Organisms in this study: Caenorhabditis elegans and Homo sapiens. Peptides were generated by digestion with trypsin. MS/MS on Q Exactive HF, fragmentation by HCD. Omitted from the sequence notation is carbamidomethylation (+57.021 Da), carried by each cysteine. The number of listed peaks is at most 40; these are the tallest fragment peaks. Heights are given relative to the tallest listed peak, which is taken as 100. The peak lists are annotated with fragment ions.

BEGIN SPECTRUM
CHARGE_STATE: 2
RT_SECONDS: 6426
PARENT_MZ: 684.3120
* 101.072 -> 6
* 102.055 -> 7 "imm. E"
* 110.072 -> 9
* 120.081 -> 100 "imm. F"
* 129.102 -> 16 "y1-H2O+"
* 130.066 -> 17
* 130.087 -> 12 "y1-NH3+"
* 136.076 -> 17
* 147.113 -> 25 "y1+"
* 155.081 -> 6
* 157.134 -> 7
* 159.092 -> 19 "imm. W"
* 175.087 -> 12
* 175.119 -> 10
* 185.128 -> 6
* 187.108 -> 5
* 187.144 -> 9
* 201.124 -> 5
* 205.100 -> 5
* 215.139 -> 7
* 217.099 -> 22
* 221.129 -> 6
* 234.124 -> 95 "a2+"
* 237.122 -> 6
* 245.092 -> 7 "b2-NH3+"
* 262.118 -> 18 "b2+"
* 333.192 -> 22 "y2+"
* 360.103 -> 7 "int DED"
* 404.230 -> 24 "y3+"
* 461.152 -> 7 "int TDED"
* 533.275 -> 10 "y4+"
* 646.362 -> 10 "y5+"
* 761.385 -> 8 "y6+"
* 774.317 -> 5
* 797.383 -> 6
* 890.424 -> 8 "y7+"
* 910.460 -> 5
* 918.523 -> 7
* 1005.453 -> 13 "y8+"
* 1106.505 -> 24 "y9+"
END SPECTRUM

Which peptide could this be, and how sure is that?
NFTDEDLEAWK
Probability: 0.99

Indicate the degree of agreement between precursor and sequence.
m/z calculated: 684.3093. Resulting error: +3.9 ppm.

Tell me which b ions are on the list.
b2.

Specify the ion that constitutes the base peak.
m/z 120.081 = imm. F; the immonium ion of phenylalanine.

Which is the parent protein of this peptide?
Epoxide hydrolase 1 (ceeh-1, G5EBI4, Caenorhabditis elegans), residues 300 to 310.